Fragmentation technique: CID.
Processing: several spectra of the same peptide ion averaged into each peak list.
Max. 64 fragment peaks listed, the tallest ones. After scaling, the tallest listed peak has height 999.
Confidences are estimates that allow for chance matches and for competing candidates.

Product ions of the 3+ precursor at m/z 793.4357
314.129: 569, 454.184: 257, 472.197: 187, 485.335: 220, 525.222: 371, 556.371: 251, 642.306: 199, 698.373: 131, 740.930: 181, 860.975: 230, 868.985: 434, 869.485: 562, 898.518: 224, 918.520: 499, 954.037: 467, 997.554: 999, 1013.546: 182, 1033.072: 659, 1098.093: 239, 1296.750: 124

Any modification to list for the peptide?
Yes, specifically acetylation on the N-terminus.

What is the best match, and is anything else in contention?
* (ac)-AAEASAVQQLAGLLDQVDAPLKK (prob. 0.99)

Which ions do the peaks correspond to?
b3: 314.129
b5-H2O: 454.184
b5: 472.197
y4: 485.335
b6-H2O: 525.222
y5: 556.371
b7: 642.306
y14 2+: 740.930
y16 2+: 868.985
y16 2+ M+1: 869.485
y8: 898.518
y17 2+: 918.520
y18 2+: 954.037
y19 2+: 997.554
y9: 1013.546
y20 2+: 1033.072